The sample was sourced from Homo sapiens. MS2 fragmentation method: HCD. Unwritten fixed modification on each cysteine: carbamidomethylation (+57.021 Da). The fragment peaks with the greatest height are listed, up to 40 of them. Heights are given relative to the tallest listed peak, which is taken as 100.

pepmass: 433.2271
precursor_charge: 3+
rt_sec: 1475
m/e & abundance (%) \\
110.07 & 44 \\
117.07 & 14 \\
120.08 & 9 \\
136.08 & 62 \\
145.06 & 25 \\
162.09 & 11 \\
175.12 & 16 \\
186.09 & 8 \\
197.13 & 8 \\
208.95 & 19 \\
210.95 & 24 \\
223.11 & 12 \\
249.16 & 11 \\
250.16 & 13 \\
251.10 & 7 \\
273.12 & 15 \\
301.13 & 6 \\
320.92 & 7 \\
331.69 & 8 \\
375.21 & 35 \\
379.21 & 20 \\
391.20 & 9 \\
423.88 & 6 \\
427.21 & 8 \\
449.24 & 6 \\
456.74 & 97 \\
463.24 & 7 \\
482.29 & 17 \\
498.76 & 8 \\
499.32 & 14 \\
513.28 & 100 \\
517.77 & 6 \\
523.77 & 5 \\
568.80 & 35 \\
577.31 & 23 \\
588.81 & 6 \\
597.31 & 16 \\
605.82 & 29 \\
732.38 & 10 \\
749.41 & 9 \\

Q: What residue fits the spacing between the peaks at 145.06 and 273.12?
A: Difference 128.06, in line with glutamine (Q) (residue mass 128.06).

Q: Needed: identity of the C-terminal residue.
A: The residue is arginine (R).

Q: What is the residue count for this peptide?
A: Residues: 11.

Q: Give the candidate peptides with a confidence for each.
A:
#1 SGQLYSYPARR | high

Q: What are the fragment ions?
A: 513.28 = y8 2+, 456.74 = y7 2+, 136.08 = Y immonium, 568.80 = y9-NH3 2+, 375.21 = y6 2+, 605.82 = y10 2+, 145.06 = b2, 577.31 = y9 2+, 482.29 = y4-NH3, 175.12 = y1, 597.31 = y10-NH3 2+, 273.12 = b3, 499.32 = y4, 117.07 = a2, 250.16 = y4 2+, 223.11 = int(YS-CO), 732.38 = y6-NH3, 749.41 = y6, 331.69 = y5 2+, 186.09 = int(GQ), 251.10 = int(YS)

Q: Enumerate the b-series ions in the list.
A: b2 and b3.